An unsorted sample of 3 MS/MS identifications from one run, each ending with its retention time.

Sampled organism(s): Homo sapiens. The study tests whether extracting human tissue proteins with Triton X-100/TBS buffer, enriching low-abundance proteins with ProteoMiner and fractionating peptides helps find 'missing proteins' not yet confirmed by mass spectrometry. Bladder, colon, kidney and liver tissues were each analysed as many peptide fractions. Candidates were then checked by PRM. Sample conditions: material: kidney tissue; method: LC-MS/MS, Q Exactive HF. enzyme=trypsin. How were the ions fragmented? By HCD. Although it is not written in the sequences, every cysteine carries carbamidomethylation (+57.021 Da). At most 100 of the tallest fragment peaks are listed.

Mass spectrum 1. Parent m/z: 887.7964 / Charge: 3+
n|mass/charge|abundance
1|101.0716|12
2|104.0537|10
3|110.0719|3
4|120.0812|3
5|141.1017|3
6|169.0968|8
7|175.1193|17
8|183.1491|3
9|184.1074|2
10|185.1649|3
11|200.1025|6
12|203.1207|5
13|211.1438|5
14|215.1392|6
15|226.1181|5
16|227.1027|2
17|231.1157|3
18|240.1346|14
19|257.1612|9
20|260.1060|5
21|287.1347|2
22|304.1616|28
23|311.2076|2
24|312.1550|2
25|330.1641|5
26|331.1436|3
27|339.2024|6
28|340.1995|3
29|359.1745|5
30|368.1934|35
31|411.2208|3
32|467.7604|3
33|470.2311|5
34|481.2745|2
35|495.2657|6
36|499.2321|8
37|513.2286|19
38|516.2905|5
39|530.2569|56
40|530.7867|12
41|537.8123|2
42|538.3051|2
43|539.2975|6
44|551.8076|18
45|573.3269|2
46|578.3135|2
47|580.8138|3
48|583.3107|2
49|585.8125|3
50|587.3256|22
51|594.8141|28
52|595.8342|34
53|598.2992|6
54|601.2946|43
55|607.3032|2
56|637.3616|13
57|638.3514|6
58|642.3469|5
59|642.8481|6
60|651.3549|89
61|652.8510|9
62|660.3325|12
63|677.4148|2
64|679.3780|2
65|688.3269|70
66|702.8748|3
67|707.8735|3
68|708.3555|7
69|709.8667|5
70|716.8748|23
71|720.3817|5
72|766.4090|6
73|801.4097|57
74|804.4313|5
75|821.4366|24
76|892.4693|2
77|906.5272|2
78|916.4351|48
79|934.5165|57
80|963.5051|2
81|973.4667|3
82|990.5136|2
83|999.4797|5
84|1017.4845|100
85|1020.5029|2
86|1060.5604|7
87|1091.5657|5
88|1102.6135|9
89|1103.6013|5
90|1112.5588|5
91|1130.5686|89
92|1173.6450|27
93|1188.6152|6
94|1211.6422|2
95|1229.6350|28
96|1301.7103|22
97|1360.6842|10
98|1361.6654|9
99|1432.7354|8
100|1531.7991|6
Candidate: LPGALMHTLPAAQMVITDLSAPEER, very strong
Peak labels:
Imm-Q 101.0716
Imm-M 104.0537
Imm-H 110.0719
internal PA-CO 141.1017
internal PA 169.0968
y1 175.1193
a2 183.1491
internal AQ 200.1025
internal MV-CO 203.1207
b2 211.1438
internal TL 215.1392
internal PGA 226.1181
internal PE 227.1027
internal MV 231.1157
internal PAA 240.1346
internal QM 260.1060
y2-NH3 287.1347
y2 304.1616
a4 311.2076
internal ITD-H2O 312.1550
internal ITD 330.1641
internal AQM 331.1436
b4 339.2024
internal QMV 359.1745
internal PAAQ 368.1934
b8^2 411.2208
b9^2 467.7604
internal PAAQM 499.2321
y4-NH3 513.2286
b10^2 516.2905
y4 530.2569
b11^2 551.8076
b12^2 587.3256
internal PAAQMV 598.2992
y5 601.2946
internal PGALMH 607.3032
b13-H2O^2 642.3469
b13-NH3^2 642.8481
b13^2 651.3549
y6 688.3269
b14-H2O^2 707.8735
b14-NH3^2 708.3555
b14^2 716.8748
b7 720.3817
b15^2 766.4090
y7 801.4097
b8 821.4366
a9 906.5272
y8 916.4351
b9 934.5165
y9-H2O 999.4797
y9 1017.4845
b11 1102.6135
y10-H2O 1112.5588
y10 1130.5686
b12 1173.6450
y22-H2O^2 1188.6152
y11 1229.6350
b13 1301.7103
y12 1360.6842
b14 1432.7354
b15 1531.7991
RT: 101.5 min

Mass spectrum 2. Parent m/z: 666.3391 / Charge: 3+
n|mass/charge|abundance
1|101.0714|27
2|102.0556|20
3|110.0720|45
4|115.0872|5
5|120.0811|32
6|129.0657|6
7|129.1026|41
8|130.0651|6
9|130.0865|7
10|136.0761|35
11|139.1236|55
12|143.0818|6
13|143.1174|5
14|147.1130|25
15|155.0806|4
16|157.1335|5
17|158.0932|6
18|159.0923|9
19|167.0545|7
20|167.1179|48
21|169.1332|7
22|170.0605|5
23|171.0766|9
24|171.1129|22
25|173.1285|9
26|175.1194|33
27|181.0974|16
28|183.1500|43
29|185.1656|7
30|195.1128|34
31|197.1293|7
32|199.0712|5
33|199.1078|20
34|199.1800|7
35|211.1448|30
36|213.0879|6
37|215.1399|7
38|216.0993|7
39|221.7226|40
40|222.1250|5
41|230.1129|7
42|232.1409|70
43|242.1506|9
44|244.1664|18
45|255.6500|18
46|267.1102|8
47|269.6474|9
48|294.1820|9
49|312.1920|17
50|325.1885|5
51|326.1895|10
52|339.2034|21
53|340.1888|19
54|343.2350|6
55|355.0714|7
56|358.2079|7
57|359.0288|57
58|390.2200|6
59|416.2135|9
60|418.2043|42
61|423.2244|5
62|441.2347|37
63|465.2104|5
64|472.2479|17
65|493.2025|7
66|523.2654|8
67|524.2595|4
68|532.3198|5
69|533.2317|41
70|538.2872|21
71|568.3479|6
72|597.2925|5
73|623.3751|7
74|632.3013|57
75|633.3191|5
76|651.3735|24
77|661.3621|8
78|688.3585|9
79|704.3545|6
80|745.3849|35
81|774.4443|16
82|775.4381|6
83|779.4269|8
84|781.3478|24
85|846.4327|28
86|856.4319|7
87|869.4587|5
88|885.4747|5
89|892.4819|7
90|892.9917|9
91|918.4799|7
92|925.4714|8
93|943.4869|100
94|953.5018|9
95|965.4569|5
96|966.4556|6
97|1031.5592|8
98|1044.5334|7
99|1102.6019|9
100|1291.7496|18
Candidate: PLETPLQSSTPTIVDADGR, strong
Peak labels:
Imm-Q 101.0714
Imm-E 102.0556
y1-NH3 158.0932
y1 175.1194
a2 183.1500
b2 211.1448
y2 232.1409
a3 312.1920
internal PLQ 339.2034
b3 340.1888
internal LQSS 416.2135
y4 418.2043
b4-H2O 423.2244
b4 441.2347
y9^2 472.2479
y5 533.2317
b5 538.2872
a6 623.3751
y6 632.3013
b6 651.3735
y7 745.3849
b7 779.4269
y8 846.4327
y9-H2O 925.4714
y9 943.4869
b9 953.5018
y10 1044.5334
RT: 61.6 min

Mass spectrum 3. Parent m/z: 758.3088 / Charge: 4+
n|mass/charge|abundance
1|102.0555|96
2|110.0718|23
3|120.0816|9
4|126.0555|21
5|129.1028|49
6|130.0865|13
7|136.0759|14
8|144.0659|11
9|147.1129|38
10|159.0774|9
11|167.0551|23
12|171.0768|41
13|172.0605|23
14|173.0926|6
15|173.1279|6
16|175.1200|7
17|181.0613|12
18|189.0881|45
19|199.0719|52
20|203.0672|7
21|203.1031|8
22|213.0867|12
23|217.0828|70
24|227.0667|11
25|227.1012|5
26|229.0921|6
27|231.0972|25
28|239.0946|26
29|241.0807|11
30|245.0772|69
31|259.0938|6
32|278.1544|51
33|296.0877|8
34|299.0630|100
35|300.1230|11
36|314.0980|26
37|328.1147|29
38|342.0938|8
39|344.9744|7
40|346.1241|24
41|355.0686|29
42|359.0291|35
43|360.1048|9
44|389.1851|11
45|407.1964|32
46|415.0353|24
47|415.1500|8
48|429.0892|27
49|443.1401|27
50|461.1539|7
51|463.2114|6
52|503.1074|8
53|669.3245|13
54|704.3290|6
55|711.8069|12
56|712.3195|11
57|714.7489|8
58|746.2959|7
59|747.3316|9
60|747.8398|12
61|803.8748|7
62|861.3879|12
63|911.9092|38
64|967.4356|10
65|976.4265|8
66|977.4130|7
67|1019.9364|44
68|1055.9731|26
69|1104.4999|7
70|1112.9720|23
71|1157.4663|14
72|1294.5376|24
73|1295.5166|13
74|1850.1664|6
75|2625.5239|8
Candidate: ESDEDTEDASETDLAKHDEEDYVEMK, very strong
Peak labels:
a1 102.0555
Imm-H 110.0718
y1-H2O 129.1028
y1-NH3 130.0865
Imm-Y 136.0759
y1 147.1129
internal AS 159.0774
a2 189.0881
b2-H2O 199.0719
internal SD 203.0672
internal TE-CO 203.1031
internal TE-H2O 213.0867
b2 217.0828
internal DE-H2O 227.0667
internal TE 231.0972
internal EE-H2O 241.0807
internal DE 245.0772
internal EE 259.0938
y2 278.1544
b3-H2O 314.0980
internal EDT-H2O 328.1147
internal DED-H2O 342.0938
internal EDT 346.1241
internal DED 360.1048
y3-H2O 389.1851
y3 407.1964
b4-H2O 443.1401
b4 461.1539
y5 669.3245
y11^2 711.8069
y12^2 747.3316
y12^2 M+1 747.8398
y13^2 803.8748
y14^2 861.3879
y15^2 911.9092
y16-H2O^2 967.4356
y16^2 976.4265
y17^2 1019.9364
y19^2 1112.9720
y9 1157.4663
y10 1294.5376
RT: 49.1 min